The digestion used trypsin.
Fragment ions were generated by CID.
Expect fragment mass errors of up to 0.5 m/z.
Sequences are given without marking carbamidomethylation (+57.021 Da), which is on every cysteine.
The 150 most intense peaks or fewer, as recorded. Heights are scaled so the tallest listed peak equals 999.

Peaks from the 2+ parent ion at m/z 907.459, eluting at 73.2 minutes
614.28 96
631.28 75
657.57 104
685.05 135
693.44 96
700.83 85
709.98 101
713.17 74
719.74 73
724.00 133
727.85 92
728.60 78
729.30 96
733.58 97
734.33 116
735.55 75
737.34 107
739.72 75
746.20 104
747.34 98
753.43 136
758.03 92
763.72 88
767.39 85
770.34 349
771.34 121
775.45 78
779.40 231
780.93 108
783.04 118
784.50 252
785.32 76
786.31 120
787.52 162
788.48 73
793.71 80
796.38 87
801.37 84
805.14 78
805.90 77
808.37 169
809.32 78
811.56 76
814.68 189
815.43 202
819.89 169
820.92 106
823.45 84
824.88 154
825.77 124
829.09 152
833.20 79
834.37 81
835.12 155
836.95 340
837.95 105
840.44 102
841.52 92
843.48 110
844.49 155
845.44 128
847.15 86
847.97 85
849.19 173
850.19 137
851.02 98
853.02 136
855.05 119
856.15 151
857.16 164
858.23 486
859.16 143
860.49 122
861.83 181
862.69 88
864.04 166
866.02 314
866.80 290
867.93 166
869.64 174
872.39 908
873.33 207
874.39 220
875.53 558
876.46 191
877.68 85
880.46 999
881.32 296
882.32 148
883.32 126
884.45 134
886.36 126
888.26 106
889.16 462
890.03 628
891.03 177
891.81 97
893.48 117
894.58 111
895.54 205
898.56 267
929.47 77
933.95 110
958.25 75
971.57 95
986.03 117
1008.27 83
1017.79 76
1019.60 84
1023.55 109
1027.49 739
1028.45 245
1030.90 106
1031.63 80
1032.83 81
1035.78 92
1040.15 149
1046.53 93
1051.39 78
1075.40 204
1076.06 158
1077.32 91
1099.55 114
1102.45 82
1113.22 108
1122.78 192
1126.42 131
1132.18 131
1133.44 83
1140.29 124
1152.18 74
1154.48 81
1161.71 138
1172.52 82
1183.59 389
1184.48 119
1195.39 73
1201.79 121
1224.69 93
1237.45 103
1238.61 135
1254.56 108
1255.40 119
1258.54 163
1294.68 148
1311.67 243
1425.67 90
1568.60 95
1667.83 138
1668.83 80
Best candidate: ALGFNQGVFTSDM[Oxidation]ALVK [0.99]
Modified residues: oxidation on M13 | Formula: C81H128N20O25S | Intensity explained: 24% | Bond coverage: 8 of 16 | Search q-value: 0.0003 | Neutral mass: 1812.903 Da | Order not shown by the fragments: L2-F4, G7-V8, S11-V16
Fragment annotation: 779.40: y7, 880.46: y8, 1027.49: y9, 1183.59: y11, 1311.67: y12, 1425.67: y13, 872.39: y16++, 631.28: b6, 1667.83: b16, 1294.68: y12-NH3, 614.28: b6-NH3, 770.34: b8-NH3, 898.56: precursor-H2O++, 771.34: b8-NH3 isotope, 881.32: y8 isotope, 1028.45: y9 isotope, 1184.48: y11 isotope, 1668.83: b16 isotope